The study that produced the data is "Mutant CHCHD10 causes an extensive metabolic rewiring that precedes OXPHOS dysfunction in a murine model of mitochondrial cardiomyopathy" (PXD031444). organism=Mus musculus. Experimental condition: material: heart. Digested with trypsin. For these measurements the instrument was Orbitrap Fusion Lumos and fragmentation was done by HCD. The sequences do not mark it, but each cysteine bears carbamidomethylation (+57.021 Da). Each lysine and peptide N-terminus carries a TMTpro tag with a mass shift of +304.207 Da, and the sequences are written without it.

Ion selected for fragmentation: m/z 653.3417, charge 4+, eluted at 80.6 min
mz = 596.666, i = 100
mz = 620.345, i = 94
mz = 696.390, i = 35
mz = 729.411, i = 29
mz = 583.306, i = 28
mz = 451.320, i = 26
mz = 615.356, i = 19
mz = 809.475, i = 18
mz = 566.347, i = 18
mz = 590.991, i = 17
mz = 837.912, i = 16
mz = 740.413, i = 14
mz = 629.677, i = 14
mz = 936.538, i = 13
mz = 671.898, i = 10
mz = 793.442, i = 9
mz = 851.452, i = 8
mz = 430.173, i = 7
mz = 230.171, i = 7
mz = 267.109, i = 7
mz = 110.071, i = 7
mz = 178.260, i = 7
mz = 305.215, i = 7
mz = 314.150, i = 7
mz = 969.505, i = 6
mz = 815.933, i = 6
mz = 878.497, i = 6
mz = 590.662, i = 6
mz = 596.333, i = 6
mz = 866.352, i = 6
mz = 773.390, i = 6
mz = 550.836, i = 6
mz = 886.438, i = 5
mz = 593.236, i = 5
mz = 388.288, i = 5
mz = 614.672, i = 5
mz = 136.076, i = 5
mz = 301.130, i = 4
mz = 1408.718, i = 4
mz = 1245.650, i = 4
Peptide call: YDLLCLYYHEPVSSDK
P(correct): 99%
Formula: C107[13C]14H182N22[15N]4O35S; Error: +1.7 ppm; Explained intensity: 38%; Protein match: Calsequestrin-2 (Casq2, O09161); Residues: 49-64; Organism: Mus musculus; Observed mass: 2609.338 Da; Order taken from the database: Y1-D2, L6-Y7
Labelled peaks:
451.320	y_1
566.347	y_2
740.413	y_4
936.538	y_6
583.306	b_2
696.390	b_3
809.475	b_4
969.505	b_5
1245.650	b_7
1408.718	b_8
773.390	b_9²⁺
837.912	b_10²⁺
886.438	b_11²⁺
430.173	internal YHE
593.236	internal YYHE
110.071	Imm-H
136.076	Imm-Y
305.215	intact tag